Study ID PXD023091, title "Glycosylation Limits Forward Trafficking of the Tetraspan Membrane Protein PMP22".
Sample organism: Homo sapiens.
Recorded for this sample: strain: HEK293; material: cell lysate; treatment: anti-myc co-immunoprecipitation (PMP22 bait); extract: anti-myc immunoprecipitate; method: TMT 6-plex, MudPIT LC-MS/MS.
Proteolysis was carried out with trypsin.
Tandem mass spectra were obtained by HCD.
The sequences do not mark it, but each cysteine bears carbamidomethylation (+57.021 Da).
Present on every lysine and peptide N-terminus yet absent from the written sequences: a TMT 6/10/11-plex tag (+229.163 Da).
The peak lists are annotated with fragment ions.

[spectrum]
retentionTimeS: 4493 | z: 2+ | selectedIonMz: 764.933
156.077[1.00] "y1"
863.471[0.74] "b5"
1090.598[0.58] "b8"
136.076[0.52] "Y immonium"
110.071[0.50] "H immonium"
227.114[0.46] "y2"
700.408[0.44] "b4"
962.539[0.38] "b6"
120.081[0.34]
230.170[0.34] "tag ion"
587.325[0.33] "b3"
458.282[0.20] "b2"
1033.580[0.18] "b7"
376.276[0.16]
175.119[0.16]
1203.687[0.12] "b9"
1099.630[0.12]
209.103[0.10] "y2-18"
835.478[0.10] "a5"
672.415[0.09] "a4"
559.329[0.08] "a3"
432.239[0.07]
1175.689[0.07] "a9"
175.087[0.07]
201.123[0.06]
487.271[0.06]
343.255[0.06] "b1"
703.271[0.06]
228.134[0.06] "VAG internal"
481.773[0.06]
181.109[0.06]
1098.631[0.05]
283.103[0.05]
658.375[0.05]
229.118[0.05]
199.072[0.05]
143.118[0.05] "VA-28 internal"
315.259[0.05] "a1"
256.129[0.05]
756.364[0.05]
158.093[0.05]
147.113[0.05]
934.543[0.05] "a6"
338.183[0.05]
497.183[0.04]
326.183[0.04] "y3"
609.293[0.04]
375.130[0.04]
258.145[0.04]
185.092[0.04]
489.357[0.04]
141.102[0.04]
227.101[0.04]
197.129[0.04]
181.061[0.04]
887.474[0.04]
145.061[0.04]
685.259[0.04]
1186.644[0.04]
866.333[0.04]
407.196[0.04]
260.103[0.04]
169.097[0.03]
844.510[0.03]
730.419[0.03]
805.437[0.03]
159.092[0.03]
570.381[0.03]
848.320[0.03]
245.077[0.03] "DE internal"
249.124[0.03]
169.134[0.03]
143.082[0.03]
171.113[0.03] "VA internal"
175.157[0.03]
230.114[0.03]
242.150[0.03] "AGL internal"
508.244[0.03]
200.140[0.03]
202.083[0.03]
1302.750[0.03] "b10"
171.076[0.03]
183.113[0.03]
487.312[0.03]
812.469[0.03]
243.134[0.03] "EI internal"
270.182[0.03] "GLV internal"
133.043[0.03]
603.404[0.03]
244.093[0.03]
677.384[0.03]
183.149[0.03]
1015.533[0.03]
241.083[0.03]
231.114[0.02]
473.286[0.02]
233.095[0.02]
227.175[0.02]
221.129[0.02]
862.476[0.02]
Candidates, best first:
1) LDEIYVAGLVAH (prob. 0.99)
Formula: C68[13C]4H114N15[15N]O20
Share of listed intensity explained: 67%
Cleavages seen: 11 of 11
Source protein: Heterogeneous nuclear ribonucleoprotein Q (SYNCRIP, O60506)
Organism: Homo sapiens
Observed mass: 1527.851 Da
Peptide ends: one end was not made by the enzyme
Residues the ladder does not order: none